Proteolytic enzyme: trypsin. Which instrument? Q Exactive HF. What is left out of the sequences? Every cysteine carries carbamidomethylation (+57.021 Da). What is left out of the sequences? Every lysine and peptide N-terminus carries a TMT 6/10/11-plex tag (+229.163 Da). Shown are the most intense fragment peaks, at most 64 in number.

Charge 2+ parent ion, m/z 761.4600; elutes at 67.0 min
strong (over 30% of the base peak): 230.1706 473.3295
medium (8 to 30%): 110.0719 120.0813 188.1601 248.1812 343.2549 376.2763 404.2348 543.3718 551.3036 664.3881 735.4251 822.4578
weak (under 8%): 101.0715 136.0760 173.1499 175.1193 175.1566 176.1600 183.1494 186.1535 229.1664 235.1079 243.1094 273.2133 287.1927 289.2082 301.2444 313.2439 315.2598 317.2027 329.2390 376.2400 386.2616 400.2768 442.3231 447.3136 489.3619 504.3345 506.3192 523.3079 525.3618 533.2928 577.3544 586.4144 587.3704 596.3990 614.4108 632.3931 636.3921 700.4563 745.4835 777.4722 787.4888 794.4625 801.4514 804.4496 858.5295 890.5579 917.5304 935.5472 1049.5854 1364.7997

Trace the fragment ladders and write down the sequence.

In neutral form, the 2+ precursor at m/z 761.4600 has a mass of 1520.905 Da.

y series, C-terminal end first, starting from the mass of water plus a proton (19.018):
y1 376.2763: +357.2585 = K(+229.16)
y2 473.3295: +97.0532 = P
y3 587.3704: +114.0409 = N
y4 700.4563: +113.0859 = L/I
y5 787.4888: +87.0325 = S
y6 858.5295: +71.0407 = A
From the final y ion to the full peptide (MH+): 663.38 = unidentified residues

b series, N-terminal residue first, counted from a proton (1.007):
b1 317.2027: +316.1954 = S with the terminal +229.16
b2 404.2348: +87.0321 = S
b3 551.3036: +147.0688 = F
b4 664.3881: +113.0845 = L/I
b5 735.4251: +71.0370 = A
b6 822.4578: +87.0327 = S
b7 935.5472: +113.0894 = L/I
b8 1049.5854: +114.0382 = N
What is left from the last b ion to MH+ less water: 454.32 = a gap (could be K(+229.16) + P, in either order)

For the matched peptide, SSFLASLNPK, the calculated mass is 1520.897 Da. These steps cannot tell L from I.

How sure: secure
Matched peaks:
376.2763	y1
473.3295	y2
587.3704	y3
700.4563	y4
787.4888	y5
858.5295	y6
317.2027	b1
404.2348	b2
551.3036	b3
664.3881	b4
735.4251	b5
822.4578	b6
935.5472	b7
1049.5854	b8
533.2928	b3-18
804.4496	b6-18
917.5304	b7-18
289.2082	a1
376.2400	a2
523.3079	a3
636.3921	a4
794.4625	a6
235.1079	internal SF
120.0813	immonium F
230.1706	cleaved tag